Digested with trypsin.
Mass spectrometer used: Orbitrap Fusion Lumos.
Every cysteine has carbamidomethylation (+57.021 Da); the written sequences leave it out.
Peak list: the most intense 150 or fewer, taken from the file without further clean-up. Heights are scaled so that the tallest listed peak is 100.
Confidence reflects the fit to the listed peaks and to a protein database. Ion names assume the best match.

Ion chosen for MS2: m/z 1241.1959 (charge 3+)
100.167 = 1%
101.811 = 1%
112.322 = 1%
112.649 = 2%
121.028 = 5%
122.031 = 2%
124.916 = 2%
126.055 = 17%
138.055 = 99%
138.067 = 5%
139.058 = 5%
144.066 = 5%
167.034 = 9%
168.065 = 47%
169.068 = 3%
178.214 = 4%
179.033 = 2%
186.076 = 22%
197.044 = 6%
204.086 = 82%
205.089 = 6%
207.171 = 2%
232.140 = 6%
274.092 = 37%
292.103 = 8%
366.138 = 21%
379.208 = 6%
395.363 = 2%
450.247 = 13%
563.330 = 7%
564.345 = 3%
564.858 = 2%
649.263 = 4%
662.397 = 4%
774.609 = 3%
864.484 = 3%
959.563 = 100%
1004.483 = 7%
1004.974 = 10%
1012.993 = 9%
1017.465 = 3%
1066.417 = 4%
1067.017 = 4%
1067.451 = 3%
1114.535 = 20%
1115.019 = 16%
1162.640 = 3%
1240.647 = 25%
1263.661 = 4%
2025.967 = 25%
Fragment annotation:
- 138.055: ox HexNAc fragment
- 139.058: ox HexNAc fragment 13C
- 144.066: ox HexNAc fragment
- 168.065: ox HexNAc-2H2O
- 169.068: ox HexNAc-2H2O 13C
- 186.076: ox HexNAc-H2O
- 204.086: ox HexNAc
- 205.089: ox HexNAc 13C
- 232.140: y2
- 366.138: ox HexHexNAc
- 379.208: y3
- 450.247: y4
- 563.330: y5
- 649.263: b6
- 662.397: y6
- 959.563: y9
- 1012.993: Y0 2+
- 1066.417: b10
- 1114.535: Y1 2+
Best candidate: SSCGKENTSDPSLVIAFGR with an N-glycan of about 1696 Da, composition not settled, taking the precursor as the M+1 isotope peak - probable, 90%